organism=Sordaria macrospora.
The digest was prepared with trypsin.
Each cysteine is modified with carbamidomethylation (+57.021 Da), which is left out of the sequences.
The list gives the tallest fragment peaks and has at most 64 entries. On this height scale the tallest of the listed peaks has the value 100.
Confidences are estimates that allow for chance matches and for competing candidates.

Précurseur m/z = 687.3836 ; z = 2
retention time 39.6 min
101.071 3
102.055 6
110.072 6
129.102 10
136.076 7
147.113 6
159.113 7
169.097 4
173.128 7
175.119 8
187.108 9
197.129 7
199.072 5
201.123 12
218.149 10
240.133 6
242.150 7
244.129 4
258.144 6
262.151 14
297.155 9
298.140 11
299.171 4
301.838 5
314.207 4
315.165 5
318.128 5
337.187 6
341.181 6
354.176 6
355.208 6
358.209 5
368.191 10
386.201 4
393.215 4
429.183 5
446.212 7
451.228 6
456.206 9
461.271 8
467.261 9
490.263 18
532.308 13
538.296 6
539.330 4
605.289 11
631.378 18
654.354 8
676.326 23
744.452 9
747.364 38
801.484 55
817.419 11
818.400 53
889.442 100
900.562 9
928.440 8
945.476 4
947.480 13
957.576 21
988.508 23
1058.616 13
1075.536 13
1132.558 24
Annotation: immonium E (102.055) | y1-H2O (129.102) | y1 (147.113) | a2 (159.113) | b2-H2O (169.097) | b2 (187.108) | y2-NH3 (201.123) | y2 (218.149) | int TGV-H2O (240.133) | int SGV (244.129) | int TGV (258.144) | b3-H2O (298.140) | int TGVG (315.165) | int SET (318.128) | b5-H2O (456.206) | y5 (461.271) | y6 (532.308) | y7 (631.378) | y8 (744.452) | y9 (801.484) | y10 (900.562) | y11 (957.576) | y12 (1058.616)
Peptide call: VSETGVGIVASGVAK
Confidence in the match: 99%
Modifications: none
Explained intensity: 33%
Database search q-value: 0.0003
From protein: Glutamate synthase [NADH] (SMACR_02431, A0A8S8ZNE8)
Protein's organism: Sordaria macrospora
Observed mass: 1372.753 Da
Order not fixed by the main ion series: V1-S2, S11-V13